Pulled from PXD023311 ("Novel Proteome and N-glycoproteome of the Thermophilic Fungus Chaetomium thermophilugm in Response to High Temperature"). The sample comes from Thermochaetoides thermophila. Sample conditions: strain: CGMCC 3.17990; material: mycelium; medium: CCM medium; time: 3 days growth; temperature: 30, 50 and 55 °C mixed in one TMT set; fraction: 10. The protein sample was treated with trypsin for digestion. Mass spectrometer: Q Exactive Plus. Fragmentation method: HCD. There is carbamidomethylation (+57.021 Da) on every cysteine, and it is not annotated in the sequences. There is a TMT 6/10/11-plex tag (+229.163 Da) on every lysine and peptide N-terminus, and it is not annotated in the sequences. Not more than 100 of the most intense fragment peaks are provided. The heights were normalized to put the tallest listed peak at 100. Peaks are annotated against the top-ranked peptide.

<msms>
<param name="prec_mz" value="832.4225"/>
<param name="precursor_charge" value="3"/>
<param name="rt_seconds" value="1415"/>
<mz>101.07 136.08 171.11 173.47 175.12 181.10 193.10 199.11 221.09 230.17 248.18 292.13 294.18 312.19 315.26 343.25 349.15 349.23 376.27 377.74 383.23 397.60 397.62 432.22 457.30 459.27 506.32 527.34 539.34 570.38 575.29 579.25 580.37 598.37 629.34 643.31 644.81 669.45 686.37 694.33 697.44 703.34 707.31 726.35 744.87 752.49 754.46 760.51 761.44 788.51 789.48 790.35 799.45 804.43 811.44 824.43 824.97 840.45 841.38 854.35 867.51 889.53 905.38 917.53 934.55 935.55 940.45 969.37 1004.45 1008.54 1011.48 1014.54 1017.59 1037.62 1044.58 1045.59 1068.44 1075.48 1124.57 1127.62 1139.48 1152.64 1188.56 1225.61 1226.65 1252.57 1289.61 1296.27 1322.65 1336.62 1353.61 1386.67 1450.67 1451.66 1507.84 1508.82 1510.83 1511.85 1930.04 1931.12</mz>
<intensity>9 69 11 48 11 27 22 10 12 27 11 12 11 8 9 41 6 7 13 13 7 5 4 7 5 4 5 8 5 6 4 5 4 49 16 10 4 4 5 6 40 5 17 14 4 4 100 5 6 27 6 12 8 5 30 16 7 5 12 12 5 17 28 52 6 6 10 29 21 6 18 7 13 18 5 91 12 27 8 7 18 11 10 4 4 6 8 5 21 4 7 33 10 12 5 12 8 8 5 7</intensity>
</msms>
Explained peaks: 175.12 is y1 +R, 432.22 is y3 +QE, 579.25 is y4 +M[Oxidation], 707.31 is y6 +GA, 854.35 is y7 +M[Oxidation], 969.37 is y8 +D, 1068.44 is y9 +V, 1139.48 is y10 +A, 1252.57 is y11 +L, 1353.61 is y12 +T, 1450.67 is y13 +P, 343.25 is b1 +I, 527.34 is b3 +PS, 598.37 is b4 +A, 697.44 is b5 +V, 754.46 is b6 +G, 917.53 is b7 +Y, 1045.59 is b8 +Q, 643.31 is y6-CH4SO, 790.35 is y7-CH4SO, 905.38 is y8-CH4SO, 1004.45 is y9-CH4SO, 1075.48 is y10-CH4SO, 1188.56 is y11-CH4SO, 1289.61 is y12-CH4SO, 1386.67 is y13-CH4SO, 940.45 is y17-H2O²⁺, 580.37 is b4-H2O, 1226.65 is b10-NH3, 315.26 is a1, 570.38 is a4, 669.45 is a5, 889.53 is a7, 1017.59 is a8, 171.11 is internal AV, 181.10 is internal PT-H2O, 193.10 is internal GY-CO, 199.11 is internal PT, 221.09 is internal GY, 292.13 is internal YQ, 294.18 is internal PTL-H2O, 312.19 is internal PTL, 349.15 is internal GYQ, 383.23 is internal PTLA, 101.07 is Imm-Q, 136.08 is Imm-Y, 230.17 is tag ion, 1451.66 is y13 isotope
Proposed peptides:
#1 IPSAVGYQPTLAVDM[Oxidation]GAM[Oxidation]QER (0.99)
Modified residues: oxidation on M15 and oxidation on M18; Calculated mass: 2494.2399 Da; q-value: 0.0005; Taxon: Chaetomium thermophilum; Precursor neutral mass: 2494.246 Da; Residues the ladder does not order: P2-S3, G16-A17, Q19-E20